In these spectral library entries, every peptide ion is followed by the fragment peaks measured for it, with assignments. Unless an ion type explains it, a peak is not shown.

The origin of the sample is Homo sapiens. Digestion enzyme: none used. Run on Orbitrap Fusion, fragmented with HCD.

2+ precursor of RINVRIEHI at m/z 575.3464
86.096	311	imm(L/I)
110.071	959	imm(H)
112.087	133	imm(R-NH3)
249.098	118	internal EH-H2O
253.166	77	b(2)-NH3
267.108	81	internal EH
269.160	271	y(2)
320.206	144	b(5)++
384.235	123	b(3)
432.756	89	b(7)-NH3++
441.269	417	b(7)++
455.309	119	a(4)
466.277	107	b(4)-NH3
483.303	134	b(4)
501.286	186	b(8)-NH3++
509.799	376	b(8)++
566.833	999	p-NH3++
622.377	206	b(5)-NH3
735.464	123	b(6)-NH3
864.504	422	b(7)-NH3
880.500	139	y(7)
881.526	85	b(7)
993.582	158	y(8)
Posterior probability: 99%

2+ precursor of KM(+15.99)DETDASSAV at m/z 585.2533
84.080	95	imm(K-NH3)
118.086	226	y(1)
131.081	71	internal AS-CO
159.076	94	internal AS
189.123	265	y(2)
212.139	23	b(2)-CH4SO
245.076	27	internal DE
276.139	29	b(2)
276.155	76	y(3)
327.166	30	b(3)-CH4SO
363.187	63	y(4)
368.644	50	b(6)++
391.164	29	b(3)
404.163	130	b(7)++
438.673	53	b(8)-H2O++
447.680	44	b(8)++
482.189	155	b(9)-H2O++
491.194	52	b(9)++
517.708	999	b(10)-H2O++
520.207	55	b(4)
526.714	346	b(10)++
576.249	225	p-H2O++
603.244	72	b(5)-H2O
621.255	75	b(5)
672.282	99	b(6)-CH4SO
718.272	46	b(6)-H2O
736.281	428	b(6)
789.308	29	b(7)-H2O
807.318	246	b(7)
830.350	30	b(8)-CH4SO
876.339	131	b(8)-H2O
894.351	216	b(8)
917.387	29	b(9)-CH4SO
963.371	358	b(9)-H2O
981.382	350	b(9)
1034.411	40	b(10)-H2O
1052.418	212	b(10)
Posterior probability: 99%

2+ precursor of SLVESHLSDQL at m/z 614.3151
86.096	230	imm(L/I)
101.071	48	imm(Q)
110.071	167	imm(H)
132.102	117	y(1)
173.129	999	a(2)
197.103	44	internal SH-CO
201.124	498	b(2)
223.156	43	internal HL-CO
225.098	115	internal SH
229.118	42	internal VE
242.150	61	y(2)-H2O
243.134	71	y(2)-NH3
244.093	35	internal DQ
251.150	71	internal HL
260.161	51	y(2)
300.192	97	b(3)
336.131	89	internal ESH-H2O
338.182	66	internal SHL
354.141	126	internal ESH
358.161	36	y(3)-NH3
375.188	50	y(3)
425.215	79	internal SHLS
429.235	44	b(4)
453.210	126	internal VESH
467.225	67	internal ESHL
505.745	38	y(9)-NH3++
514.257	131	y(9)++
539.763	46	b(10)-H2O++
548.768	356	b(10)++
605.311	155	p-H2O++
605.804	282	p-NH3++
625.331	37	a(6)
635.315	56	b(6)-H2O
653.326	87	b(6)
712.363	43	y(6)
766.409	92	b(7)
782.368	35	y(7)-NH3
799.394	111	y(7)
853.441	128	b(8)
910.426	34	y(8)-H2O
911.413	60	y(8)-NH3
928.437	225	y(8)
968.468	194	b(9)
1009.494	42	y(9)-H2O
1010.480	82	y(9)-NH3
1027.505	334	y(9)
1096.526	155	b(10)
Posterior probability: 99%

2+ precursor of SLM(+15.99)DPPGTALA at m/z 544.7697
86.097	999	imm(L/I)
173.130	325	a(2)
185.130	31	y(2)-H2O
201.125	132	b(2)
203.141	159	y(2)
463.191	80	b(4)
529.303	30	y(6)
535.768	61	p-H2O++
626.358	102	y(7)
797.358	59	b(8)-H2O
815.369	76	b(8)
822.409	64	b(9)-CH4SO
868.396	87	b(9)-H2O
886.406	507	b(9)
Posterior probability: 99%

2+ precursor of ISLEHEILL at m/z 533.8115
84.045	46	imm(E-H2O)
86.097	999	imm(L/I)
102.055	26	imm(E)
110.072	117	imm(H)
132.103	255	y(1)
173.130	77	a(2)
201.125	63	b(2)
239.116	23	internal EH-CO
245.188	140	y(2)
249.100	45	internal EH-H2O
267.111	87	internal EH
355.182	19	b(6)++
362.185	36	internal LEH-H2O
380.196	49	internal LEH
396.155	49	internal EHE
411.725	23	b(7)++
467.229	46	internal SLEH
468.267	102	b(8)++
509.239	45	internal LEHE
524.806	24	p-H2O++
552.319	33	a(5)
580.314	46	b(5)
681.363	43	a(6)
691.347	32	b(6)-H2O
709.357	276	b(6)
735.409	26	y(6)-H2O
794.445	36	a(7)
804.426	25	b(7)-H2O
822.441	410	b(7)
866.505	32	y(7)
935.527	247	b(8)
953.537	49	y(8)
Posterior probability: 95%

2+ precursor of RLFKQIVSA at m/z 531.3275
84.044	273	imm(Q-NH3)
84.081	406	imm(K-NH3)
86.096	999	imm(L/I)
101.071	345	imm(Q)
112.087	91	imm(R-NH3)
159.113	87	internal VS-CO
177.087	574	y(2)
185.165	176	internal IV-CO
187.108	215	internal VS
213.160	97	internal IV
253.166	140	b(2)-NH3
270.193	153	b(2)
276.156	102	y(3)
328.206	410	b(5)-H2O++
328.702	93	b(5)-NH3++
337.211	246	b(5)++
389.267	243	a(3)
393.754	329	b(6)++
417.262	648	b(3)
434.776	79	b(7)-NH3++
443.288	401	b(7)++
486.804	140	b(8)++
522.323	88	p-H2O++
528.331	128	b(4)-NH3
545.357	977	b(4)
645.421	260	a(5)
655.404	155	b(5)-H2O
656.392	103	b(5)-NH3
673.415	629	b(5)
758.504	508	a(6)
786.498	358	b(6)
857.572	151	a(7)
885.567	215	b(7)
Posterior probability: 99%